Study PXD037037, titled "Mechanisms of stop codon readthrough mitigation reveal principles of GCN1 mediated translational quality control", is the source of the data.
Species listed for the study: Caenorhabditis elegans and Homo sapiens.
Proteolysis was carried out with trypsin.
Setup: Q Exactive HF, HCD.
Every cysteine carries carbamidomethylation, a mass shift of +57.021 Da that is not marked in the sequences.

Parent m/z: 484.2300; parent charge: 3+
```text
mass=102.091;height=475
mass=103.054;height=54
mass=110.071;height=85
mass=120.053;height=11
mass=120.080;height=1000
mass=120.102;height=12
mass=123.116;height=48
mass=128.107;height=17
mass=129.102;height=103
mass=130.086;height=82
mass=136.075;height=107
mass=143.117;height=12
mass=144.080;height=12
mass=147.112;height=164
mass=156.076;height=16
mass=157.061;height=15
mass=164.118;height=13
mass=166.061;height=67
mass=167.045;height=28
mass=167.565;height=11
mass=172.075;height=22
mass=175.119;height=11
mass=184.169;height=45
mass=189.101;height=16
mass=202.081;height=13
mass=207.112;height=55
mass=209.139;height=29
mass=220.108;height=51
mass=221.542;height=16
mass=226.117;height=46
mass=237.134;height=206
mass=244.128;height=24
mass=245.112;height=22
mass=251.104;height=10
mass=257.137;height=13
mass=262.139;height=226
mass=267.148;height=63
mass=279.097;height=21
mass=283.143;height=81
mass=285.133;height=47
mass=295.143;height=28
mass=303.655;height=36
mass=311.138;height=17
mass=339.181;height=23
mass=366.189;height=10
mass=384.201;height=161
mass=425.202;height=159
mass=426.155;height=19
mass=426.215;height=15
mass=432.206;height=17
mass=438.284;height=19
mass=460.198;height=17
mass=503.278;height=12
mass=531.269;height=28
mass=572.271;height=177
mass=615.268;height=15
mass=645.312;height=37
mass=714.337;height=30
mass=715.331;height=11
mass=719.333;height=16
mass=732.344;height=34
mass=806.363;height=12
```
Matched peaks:
110.071: imm(H)
120.080: imm(F)
129.102: y1-H2O
130.086: y1-NH3
136.075: imm(Y)
147.112: y1
202.081: int. NS
209.139: a2
237.134: b2
244.128: y2-H2O
245.112: y2-NH3
251.104: int. YD-CO
257.137: int. HF-CO
262.139: y2
267.148: int. FF-CO
279.097: int. YD
283.143: int. FY-CO
285.133: int. HF
295.143: int. FF
311.138: int. FY
366.189: b3-H2O
384.201: b3
425.202: y3
503.278: a4
531.269: b4
572.271: y4
645.312: b5
714.337: b6-H2O
719.333: y5
732.344: b6
806.363: y6
Assignment: VHFFNSFFYDK, probability 0.99
Modifications: none
Calculated mass: 1449.6717 Da
Error: -2.5 ppm
Observed mass: 1449.668 Da